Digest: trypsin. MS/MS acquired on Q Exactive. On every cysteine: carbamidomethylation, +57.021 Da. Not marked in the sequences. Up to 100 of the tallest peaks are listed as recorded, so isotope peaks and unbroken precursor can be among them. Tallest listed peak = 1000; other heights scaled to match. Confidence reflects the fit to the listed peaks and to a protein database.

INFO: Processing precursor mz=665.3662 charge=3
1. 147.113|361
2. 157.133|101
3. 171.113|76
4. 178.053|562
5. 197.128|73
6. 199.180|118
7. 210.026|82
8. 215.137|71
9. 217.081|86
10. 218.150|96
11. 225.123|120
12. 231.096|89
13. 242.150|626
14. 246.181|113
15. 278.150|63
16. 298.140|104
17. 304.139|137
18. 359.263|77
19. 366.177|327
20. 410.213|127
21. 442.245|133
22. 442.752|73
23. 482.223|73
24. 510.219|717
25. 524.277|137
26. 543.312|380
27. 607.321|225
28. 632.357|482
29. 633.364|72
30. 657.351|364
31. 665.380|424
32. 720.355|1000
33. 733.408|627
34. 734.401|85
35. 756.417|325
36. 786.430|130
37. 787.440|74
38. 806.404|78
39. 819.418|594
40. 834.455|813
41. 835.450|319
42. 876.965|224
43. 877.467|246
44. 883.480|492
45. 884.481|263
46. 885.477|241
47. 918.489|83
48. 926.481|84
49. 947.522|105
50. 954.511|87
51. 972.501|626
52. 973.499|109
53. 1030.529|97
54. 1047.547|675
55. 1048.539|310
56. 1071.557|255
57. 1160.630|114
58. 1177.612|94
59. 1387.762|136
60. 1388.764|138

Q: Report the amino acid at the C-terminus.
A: K, that is, lysine.

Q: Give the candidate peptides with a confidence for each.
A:
1) LQVEHPITEITTGTDLVK: near certain

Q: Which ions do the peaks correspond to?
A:
mz,ion
147.113,y1
225.123,b2-NH3
242.150,b2
246.181,y2
359.263,y3
366.177,VEH internal
524.277,b9++
607.321,b5
632.357,y6
633.364,y6 13C
733.408,y7
834.455,y8
876.965,y16++
877.467,y16++ 13C
918.489,b8
947.522,y9
1030.529,b9-NH3
1047.547,b9
1160.630,b10
1177.612,y11
1387.762,y13
1388.764,y13 13C

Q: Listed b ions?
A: b2, b5, b8, b9 and b10.

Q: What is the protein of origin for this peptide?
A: biotin carboxylase (RAM_21220, A0A9R0NY31), residues 298 to 315.

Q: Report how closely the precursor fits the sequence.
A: Computed m/z 665.3650, giving +1.8 ppm error.